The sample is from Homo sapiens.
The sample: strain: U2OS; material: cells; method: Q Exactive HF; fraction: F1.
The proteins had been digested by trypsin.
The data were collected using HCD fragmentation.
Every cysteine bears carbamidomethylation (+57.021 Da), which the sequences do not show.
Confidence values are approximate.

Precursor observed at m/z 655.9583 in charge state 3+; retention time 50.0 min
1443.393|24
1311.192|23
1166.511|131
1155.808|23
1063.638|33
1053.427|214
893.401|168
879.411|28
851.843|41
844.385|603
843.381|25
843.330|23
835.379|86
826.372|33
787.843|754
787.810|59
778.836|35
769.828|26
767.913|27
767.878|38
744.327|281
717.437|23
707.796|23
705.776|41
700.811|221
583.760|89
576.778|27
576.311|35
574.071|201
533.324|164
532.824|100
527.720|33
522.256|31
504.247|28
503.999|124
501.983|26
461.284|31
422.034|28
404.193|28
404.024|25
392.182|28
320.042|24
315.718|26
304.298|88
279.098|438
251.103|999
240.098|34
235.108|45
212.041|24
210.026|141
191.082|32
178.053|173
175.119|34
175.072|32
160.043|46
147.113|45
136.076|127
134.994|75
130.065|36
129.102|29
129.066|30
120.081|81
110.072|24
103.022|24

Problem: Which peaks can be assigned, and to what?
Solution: 147.113 y1+, 461.284 y4+, 576.311 y5+, 893.401 y8+, 1053.427 y9+, 1166.511 y10+, 583.760 y10++, 700.811 y12++, 744.327 y13++, 787.843 y14++, 844.385 y15++, 279.098 b2+, 392.182 b3+, 129.102 y1-H2O+, 778.836 y14-H2O++, 835.379 y15-H2O++, 251.103 a2+, 175.072 internal-SS, 235.108 internal-SF, 120.081 Imm-F, 136.076 Imm-Y

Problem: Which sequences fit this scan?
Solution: DYLSSSFLCSDDDRASK (confidence 0.99)

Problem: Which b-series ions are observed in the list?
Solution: b2 and b3.

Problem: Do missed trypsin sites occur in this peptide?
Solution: Cleavage was missed after R14, for a total of 1.

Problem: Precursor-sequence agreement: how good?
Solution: The error is +5.5 ppm, given a calculated m/z of 655.9547.